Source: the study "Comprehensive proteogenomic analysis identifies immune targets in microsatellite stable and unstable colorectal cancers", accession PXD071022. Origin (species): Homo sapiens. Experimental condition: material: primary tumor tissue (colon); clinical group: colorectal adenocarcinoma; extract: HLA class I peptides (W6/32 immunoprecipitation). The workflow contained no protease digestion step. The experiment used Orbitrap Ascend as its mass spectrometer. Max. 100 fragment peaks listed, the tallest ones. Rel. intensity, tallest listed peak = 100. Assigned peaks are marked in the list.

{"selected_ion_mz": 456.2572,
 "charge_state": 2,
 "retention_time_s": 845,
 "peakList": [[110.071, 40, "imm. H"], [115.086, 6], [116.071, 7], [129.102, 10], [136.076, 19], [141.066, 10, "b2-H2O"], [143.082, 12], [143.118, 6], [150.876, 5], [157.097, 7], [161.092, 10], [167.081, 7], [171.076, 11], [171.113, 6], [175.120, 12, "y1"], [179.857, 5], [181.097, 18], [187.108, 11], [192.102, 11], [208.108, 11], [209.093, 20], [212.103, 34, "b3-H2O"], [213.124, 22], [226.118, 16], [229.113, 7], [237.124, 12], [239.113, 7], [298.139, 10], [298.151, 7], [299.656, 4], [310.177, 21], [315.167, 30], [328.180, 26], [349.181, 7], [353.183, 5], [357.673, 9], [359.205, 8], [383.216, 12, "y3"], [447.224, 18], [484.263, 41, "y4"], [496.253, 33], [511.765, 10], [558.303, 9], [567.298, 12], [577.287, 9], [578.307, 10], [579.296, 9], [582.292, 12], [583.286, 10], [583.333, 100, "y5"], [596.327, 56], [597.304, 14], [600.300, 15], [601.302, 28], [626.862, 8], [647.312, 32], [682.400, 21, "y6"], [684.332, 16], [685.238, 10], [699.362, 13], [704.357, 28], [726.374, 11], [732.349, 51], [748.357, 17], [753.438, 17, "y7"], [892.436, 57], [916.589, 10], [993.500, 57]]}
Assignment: GTAVVTAHR, 0.99
Mods: none
Elemental formula: C38H66N14O12
Calculated monoisotopic mass: 910.4985 Da
Explained intensity: 24%
Backbone bonds with an ion: 6 of 8
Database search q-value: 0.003
Species: Homo sapiens